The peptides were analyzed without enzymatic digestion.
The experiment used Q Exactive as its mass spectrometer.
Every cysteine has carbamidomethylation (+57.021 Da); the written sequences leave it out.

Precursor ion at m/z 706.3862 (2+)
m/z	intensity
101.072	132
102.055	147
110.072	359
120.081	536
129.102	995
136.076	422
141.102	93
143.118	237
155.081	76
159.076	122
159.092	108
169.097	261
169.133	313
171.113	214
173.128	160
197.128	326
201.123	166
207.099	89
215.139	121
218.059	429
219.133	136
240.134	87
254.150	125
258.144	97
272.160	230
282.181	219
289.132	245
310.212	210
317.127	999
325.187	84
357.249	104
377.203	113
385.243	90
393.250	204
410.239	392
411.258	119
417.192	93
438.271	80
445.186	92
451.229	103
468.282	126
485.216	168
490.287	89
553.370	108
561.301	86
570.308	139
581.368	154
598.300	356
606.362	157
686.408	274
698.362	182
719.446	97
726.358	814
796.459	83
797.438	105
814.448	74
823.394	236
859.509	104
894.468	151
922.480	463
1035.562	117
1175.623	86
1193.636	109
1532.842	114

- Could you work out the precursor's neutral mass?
  From (m/z − 1.00728) × 2 we get 1410.758 Da.

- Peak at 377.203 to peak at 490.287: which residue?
  The difference is 113.084, which corresponds to leucine or isoleucine (L/I), residue mass 113.084.

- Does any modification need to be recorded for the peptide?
  Negative.

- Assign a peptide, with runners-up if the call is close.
    CGVPAIQPVLTGLS - very high

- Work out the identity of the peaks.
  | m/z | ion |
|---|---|
| 101.072 | imm. Q |
| 201.123 | y2-H2O |
| 218.059 | b2 |
| 219.133 | y2 |
| 254.150 | internal GVP |
| 258.144 | y3-H2O |
| 272.160 | internal LTG |
| 282.181 | internal PAI |
| 289.132 | a3 |
| 310.212 | internal PVL |
| 317.127 | b3 |
| 325.187 | internal QPV |
| 377.203 | y4 |
| 385.243 | internal LTGL |
| 410.239 | internal PAIQ |
| 411.258 | internal PVLT |
| 438.271 | internal IQPV |
| 468.282 | internal PVLTG |
| 485.216 | b5 |
| 490.287 | y5 |
| 570.308 | a6 |
| 581.368 | internal PVLTGL |
| 598.300 | b6 |
| 606.362 | internal PAIQPV |
| 686.408 | y7 |
| 698.362 | a7 |
| 726.358 | b7 |
| 796.459 | y8-H2O |
| 797.438 | y8-NH3 |
| 922.480 | b9 |
| 1035.562 | b10 |
| 1175.623 | b12-H2O |
| 1193.636 | b12 |

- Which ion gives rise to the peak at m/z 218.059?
  m/z 218.059 is b2: the first 2 residues (CG), charge 1+.

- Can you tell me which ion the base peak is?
  The peak at m/z 317.127 is assigned to b3, which represents the first 3 residues (CGV), charge 1+.

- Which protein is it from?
  Chymotrypsinogen B (Ctrb1, Q9CR35), residues 19 to 32.